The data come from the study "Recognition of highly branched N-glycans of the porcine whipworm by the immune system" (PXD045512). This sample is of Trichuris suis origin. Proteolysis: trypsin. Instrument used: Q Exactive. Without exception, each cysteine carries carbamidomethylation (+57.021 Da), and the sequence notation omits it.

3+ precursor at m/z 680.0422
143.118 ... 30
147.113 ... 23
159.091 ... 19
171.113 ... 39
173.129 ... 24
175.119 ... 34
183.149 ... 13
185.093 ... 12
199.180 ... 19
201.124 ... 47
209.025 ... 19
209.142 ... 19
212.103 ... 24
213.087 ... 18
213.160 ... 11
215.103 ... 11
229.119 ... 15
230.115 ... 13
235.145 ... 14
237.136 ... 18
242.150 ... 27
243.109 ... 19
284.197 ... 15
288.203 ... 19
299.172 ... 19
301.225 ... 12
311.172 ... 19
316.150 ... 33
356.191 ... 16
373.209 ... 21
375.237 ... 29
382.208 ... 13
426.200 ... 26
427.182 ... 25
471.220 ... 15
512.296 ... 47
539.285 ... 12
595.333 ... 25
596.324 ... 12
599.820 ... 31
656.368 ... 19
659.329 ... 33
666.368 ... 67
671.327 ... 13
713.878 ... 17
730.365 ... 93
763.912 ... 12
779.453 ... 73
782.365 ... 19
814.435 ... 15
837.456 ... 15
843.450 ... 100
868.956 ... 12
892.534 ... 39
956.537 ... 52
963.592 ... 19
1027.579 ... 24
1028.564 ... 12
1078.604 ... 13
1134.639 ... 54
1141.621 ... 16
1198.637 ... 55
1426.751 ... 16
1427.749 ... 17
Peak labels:
m/z 175.12: y1
m/z 288.20: y2
m/z 375.24: y3
m/z 512.30: y4
m/z 659.33: y5
m/z 730.37: y6
m/z 843.45: y7
m/z 956.54: y8
m/z 1027.58: y9
m/z 1141.62: y10
m/z 1198.64: y11
m/z 599.82: y11^2+
m/z 656.37: y12^2+
m/z 1426.75: y13
m/z 713.88: y13^2+
m/z 171.11: b2
m/z 284.20: b3
m/z 595.33: y5-CH4SO
m/z 666.37: y6-CH4SO
m/z 779.45: y7-CH4SO
m/z 892.53: y8-CH4SO
m/z 1134.64: y11-CH4SO
m/z 868.96: y16-H2O^2+
m/z 143.12: a2
m/z 173.13: internal TV-CO
m/z 201.12: internal TV
m/z 212.10: internal QT-H2O
m/z 215.10: internal VD
m/z 229.12: internal DI
m/z 230.12: internal QT
m/z 242.15: internal IQ
m/z 243.11: internal GNA
m/z 299.17: internal GIQ
m/z 316.15: internal TVD
m/z 356.19: internal IGNA
m/z 1427.75: y13 iso1
What it could be:
  LGIQTVDIGNALLAM[+15.9949]HSIR | secure
PTMs: oxidation on M15
Chemical formula: C88H152N26O27S
Precursor neutral mass: 2037.105 Da